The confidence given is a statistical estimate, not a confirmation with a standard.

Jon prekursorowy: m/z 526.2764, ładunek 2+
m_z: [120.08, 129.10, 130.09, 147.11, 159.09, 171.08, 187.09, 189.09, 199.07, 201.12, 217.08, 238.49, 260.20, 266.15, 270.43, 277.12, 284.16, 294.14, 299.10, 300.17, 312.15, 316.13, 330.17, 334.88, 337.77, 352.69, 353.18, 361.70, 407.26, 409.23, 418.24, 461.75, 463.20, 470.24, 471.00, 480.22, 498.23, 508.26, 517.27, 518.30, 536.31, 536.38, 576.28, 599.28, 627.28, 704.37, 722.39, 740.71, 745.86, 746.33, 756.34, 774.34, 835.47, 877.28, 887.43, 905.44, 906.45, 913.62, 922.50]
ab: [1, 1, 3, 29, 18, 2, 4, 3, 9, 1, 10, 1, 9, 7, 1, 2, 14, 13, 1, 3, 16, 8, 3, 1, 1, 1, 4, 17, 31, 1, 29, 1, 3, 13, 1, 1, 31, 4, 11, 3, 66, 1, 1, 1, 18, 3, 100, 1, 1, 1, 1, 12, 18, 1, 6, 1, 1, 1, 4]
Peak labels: 147.11 -> y1, 260.20 -> y2, 407.26 -> y3, 536.31 -> y4, 722.39 -> y5, 361.70 -> y5(2+), 835.47 -> y6, 418.24 -> y6(2+), 922.50 -> y7, 461.75 -> y7(2+), 217.08 -> b2, 330.17 -> b3, 905.44 -> b7, 129.10 -> y1-18, 130.09 -> y1-17, 518.30 -> y4-18, 704.37 -> y5-18, 352.69 -> y5-18(2+), 353.18 -> y5-17(2+), 409.23 -> y6-18(2+), 199.07 -> b2-18, 312.15 -> b3-18, 498.23 -> b4-18, 627.28 -> b5-18, 774.34 -> b6-18, 887.43 -> b7-18, 189.09 -> a2, 517.27 -> prec-18(2+), 201.12 -> int SI, 277.12 -> int EF, 300.17 -> int IW, 316.13 -> int WE, 463.20 -> int WEF, 576.28 -> int IWEF, 120.08 -> imm F, 159.09 -> imm W, 906.45 -> b7 13C
Call: ESIWEFIK, probability 0.99
Mods: none
Elemental formula: C51H74N10O14
Theoretical neutral mass: 1050.5386 Da
Error: -0.3 ppm
Intensity explained: 87%
Backbone bonds with an ion: 7 of 7
Measured neutral mass: 1050.538 Da

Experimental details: Recorded for this sample: run type: standard. Fragmentation was done with HCD. Origin: chemical peptide synthesis.